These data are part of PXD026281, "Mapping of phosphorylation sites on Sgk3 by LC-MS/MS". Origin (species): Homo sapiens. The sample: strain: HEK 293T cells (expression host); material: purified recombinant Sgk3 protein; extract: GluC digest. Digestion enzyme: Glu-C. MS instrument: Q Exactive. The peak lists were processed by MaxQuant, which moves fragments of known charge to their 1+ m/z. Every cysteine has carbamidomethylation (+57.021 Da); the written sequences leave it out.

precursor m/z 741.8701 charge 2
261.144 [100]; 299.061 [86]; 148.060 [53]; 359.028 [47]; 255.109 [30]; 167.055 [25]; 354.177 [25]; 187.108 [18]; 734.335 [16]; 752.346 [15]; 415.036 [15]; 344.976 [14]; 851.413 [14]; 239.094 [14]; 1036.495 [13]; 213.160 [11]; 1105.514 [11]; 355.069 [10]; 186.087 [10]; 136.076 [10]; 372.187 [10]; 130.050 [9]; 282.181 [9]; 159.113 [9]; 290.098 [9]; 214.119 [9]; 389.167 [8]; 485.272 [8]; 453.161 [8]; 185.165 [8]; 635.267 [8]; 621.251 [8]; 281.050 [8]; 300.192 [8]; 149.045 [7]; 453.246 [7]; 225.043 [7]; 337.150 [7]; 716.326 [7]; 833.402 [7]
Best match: VSSDYSIVNASVLE
Certainty: almost certain, 99%
Theoretical neutral mass: 1481.7250 Da
Precursor error: +0.5 ppm
Bond coverage: 7 of 13
Taxon: Homo sapiens
Peak labels:
ion	m/z
y1-H2O	130.05
imm. Y	136.08
y1	148.06
a2	159.11
internal IV-CO	185.17
internal NA	186.09
b2	187.11
internal IV	213.16
internal VN	214.12
y2	261.14
internal SIV-H2O	282.18
internal SSD	290.10
internal SIV	300.19
internal VNAS	372.19
b4	389.17
internal SSDY	453.16
b6-H2O	621.25
b7-H2O	734.34
b7	752.35
b8-H2O	833.40
b8	851.41
b10	1036.50
b11-H2O	1105.51